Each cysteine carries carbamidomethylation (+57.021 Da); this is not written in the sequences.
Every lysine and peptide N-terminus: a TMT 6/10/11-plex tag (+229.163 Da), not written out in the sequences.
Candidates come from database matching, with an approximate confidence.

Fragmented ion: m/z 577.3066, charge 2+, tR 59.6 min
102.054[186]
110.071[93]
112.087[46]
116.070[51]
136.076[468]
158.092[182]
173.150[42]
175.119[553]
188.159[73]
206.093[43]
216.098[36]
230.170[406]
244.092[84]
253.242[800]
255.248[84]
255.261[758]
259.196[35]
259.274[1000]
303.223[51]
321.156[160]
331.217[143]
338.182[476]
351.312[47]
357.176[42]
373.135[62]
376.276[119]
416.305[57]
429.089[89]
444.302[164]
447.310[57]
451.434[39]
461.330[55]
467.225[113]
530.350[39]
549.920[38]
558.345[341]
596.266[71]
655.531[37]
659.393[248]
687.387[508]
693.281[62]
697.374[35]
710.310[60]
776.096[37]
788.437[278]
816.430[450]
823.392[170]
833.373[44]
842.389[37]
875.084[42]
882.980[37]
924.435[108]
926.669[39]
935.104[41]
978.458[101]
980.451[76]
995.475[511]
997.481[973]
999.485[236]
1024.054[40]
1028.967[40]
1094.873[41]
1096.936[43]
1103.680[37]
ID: TLNEEYR (99%)
Chemical formula: C47[13C]4H81N12[15N]O17; Precursor error: +0.7 ppm; Share of listed intensity explained: 47%; Bonds covered: 6 of 6; Protein match: THD domain-containing protein (MGAL_10B066337, A0A8B6F0P1); Precursor neutral mass: 1152.599 Da
Peak labels: 175.119 (y1 +R), 338.182 (y2 +Y), 467.225 (y3 +E), 596.266 (y4 +E), 710.310 (y5 +N), 823.392 (y6 +L), 331.217 (b1 +T), 444.302 (b2 +L), 558.345 (b3 +N), 687.387 (b4 +E), 816.430 (b5 +E), 158.092 (y1-NH3), 321.156 (y2-NH3), 693.281 (y5-NH3), 303.223 (a1), 416.305 (a2), 530.350 (a3), 659.393 (a4), 788.437 (a5), 357.176 (LNE internal), 373.135 (NEE internal), 102.054 (Imm-E), 112.087 (Imm-R-NH3), 136.076 (Imm-Y), 230.170 (tag ion)

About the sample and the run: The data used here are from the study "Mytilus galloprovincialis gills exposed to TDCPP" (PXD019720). Sample: Mytilus galloprovincialis. Protease for the digest: trypsin. Acquisition was done on LTQ Orbitrap Elite.